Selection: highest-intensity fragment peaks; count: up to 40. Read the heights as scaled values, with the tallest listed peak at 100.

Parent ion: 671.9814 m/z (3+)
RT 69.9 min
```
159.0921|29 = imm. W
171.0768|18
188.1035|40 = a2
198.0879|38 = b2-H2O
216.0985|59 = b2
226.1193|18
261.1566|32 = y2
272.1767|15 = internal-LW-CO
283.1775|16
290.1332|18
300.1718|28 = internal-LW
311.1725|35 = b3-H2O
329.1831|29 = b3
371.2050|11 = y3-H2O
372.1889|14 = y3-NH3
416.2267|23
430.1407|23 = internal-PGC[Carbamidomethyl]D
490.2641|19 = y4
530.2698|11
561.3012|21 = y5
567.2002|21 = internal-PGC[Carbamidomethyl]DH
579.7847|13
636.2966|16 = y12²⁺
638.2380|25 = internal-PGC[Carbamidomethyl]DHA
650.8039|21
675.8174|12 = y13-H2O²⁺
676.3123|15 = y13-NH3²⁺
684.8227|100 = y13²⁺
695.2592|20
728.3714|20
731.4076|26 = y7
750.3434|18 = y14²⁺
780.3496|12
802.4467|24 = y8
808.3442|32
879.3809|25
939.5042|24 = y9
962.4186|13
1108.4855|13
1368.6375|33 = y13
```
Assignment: NTLWMPGC[Carbamidomethyl]DHAGIATQNK
Certainty: high
Other possibilities: none found
Modified residues: carbamidomethylation on C8; Calculated mass: 2012.9197 Da; Mass error: +1.3 ppm; Backbone bonds with an ion: 11 of 17; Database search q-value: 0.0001; Taxon: Fusobacterium nucleatum

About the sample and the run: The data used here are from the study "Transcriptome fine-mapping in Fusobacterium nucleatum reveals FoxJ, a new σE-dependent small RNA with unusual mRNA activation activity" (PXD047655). Species of origin: Fusobacterium nucleatum subsp. nucleatum ATCC 23726. Recorded for this sample: strain: ATCC 23726; material: cells; genome: NZ_CP028109.1. The peptides result from digestion with trypsin. The instrument in this experiment was Orbitrap Fusion; ions were fragmented by HCD.